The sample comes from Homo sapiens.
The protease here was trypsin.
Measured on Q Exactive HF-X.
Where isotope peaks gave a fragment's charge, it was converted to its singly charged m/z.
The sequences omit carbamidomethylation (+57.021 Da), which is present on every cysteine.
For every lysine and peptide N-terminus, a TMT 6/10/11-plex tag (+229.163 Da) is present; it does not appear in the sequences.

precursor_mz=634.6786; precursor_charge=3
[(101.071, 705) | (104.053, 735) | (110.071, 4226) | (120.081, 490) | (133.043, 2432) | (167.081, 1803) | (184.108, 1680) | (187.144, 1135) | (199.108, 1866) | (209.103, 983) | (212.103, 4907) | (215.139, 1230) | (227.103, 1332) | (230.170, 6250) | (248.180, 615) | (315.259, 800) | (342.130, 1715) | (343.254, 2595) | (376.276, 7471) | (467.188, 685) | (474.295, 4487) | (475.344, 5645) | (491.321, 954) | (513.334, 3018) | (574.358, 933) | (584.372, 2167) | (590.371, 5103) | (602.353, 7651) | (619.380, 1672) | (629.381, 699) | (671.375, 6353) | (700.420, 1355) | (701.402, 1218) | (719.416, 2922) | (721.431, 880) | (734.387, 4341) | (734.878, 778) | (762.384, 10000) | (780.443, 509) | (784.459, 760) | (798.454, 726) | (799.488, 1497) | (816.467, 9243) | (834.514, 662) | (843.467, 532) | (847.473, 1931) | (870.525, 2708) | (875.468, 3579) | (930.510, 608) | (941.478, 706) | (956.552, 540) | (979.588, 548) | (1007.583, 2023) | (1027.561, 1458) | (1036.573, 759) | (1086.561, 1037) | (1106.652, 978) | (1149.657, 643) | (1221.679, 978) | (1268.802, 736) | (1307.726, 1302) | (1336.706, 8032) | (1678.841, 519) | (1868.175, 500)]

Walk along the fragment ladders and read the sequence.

The 3+ precursor ion, m/z 634.6786, has neutral mass 1901.014 Da.

y ions, from the C-terminus, starting at water plus a proton (19.018):
y1 376.276: +357.258 = K(+229.16)
y2 475.344: +99.068 = V
y3 590.371: +115.027 = D
y4 719.416: +129.045 = E
y5 816.467: +97.051 = P
y6 930.510: +114.043 = N
y7 1027.561: +97.051 = P
Spacing between the final y ion and MH+: 874.46 = an open gap

The b series is read from the N-terminus and starts from a proton (1.007):
b1 343.254: +342.247 = L/I with the terminal +229.16
b2 474.295: +131.041 = M
b3 602.353: +128.058 = Q
b4 762.384: +160.031 = C(+57.02)
b5 875.468: +113.084 = L/I
b7 1086.561: +211.093 = a gap that may be N + P (this step gives no order)

Matched peptide: LMQCLPNPEDVK. Calculated mass: 1901.016 Da. The ladders do not distinguish L from I.

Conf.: firm
Fragment assignments: 376.28 y1 +K, 475.34 y2 +V, 590.37 y3 +D, 719.42 y4 +E, 816.47 y5 +P, 930.51 y6 +N, 1027.56 y7 +P, 343.25 b1 +L, 474.30 b2 +M, 602.35 b3 +Q, 762.38 b4 +C, 875.47 b5 +L, 1086.56 b7 +PN, 701.40 y4-H2O, 798.45 y5-H2O, 315.26 a1, 574.36 a3, 734.39 a4, 847.47 a5, 184.11 PN-CO internal, 199.11 PE-CO internal, 212.10 PN internal, 227.10 PE internal, 342.13 PED internal, 101.07 imm. Q, 104.05 imm. M, 133.04 imm. C(cam), 230.17 tag ion